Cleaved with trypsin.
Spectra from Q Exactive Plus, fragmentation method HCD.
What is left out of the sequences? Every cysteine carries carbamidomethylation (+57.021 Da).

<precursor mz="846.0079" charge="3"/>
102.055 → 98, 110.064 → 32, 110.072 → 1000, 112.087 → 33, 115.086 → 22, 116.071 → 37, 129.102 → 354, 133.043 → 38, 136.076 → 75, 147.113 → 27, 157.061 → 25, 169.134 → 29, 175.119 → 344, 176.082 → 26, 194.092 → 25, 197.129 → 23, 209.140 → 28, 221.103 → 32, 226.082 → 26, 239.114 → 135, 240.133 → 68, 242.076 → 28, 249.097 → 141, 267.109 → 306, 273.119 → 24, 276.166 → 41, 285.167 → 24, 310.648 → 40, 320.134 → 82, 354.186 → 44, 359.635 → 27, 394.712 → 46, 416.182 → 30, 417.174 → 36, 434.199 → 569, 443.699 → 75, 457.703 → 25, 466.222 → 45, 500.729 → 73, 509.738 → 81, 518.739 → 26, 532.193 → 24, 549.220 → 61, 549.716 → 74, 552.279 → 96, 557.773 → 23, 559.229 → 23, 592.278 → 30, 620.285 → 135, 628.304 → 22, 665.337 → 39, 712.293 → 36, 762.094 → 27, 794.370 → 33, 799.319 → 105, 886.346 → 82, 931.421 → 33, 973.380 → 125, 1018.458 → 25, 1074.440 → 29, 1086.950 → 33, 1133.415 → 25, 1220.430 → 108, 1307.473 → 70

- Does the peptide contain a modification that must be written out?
  Yes - phosphorylation on S6.

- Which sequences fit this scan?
  - HEAGRS(+79.97)PVDSLSSCSSSYDGSDR (0.99)

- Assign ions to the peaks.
  102.055 (E immonium); 110.072 (H immonium); 112.087 (R-NH3 immonium); 133.043 (C(cam) immonium); 136.076 (Y immonium); 169.134 (int. PV-CO); 175.119 (y1); 197.129 (int. PV); 239.114 (a2); 249.097 (b2-H2O); 267.109 (b2); 273.119 (y2-NH3); 285.167 (int. AGR); 310.648 (b6-H3PO4++); 320.134 (b3-H2O); 359.635 (b6++); 416.182 (y4-H2O); 417.174 (y4-NH3); 434.199 (y4); 457.703 (b8++); 466.222 (b9-H3PO4++); 509.738 (b10-H3PO4++); 532.193 (y5-NH3); 549.220 (y5); 549.716 (b10-H2O++); 620.285 (b6-H3PO4); 712.293 (y6); 799.319 (y7); 886.346 (y8); 931.421 (b9-H3PO4); 973.380 (y9); 1018.458 (b10-H3PO4); 1133.415 (y10); 1220.430 (y11); 1307.473 (y12)

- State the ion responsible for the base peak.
  The ion observed at m/z 110.072 is H immonium. It represents the immonium ion of histidine.

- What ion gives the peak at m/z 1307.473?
  Identity of m/z 1307.473: y12 - the last 12 residues (SSCSSSYDGSDR), charge 1+.

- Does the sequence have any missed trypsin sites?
  Yes; the enzyme missed 1, after R5.

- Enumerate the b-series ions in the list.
  b2, b6 and b8.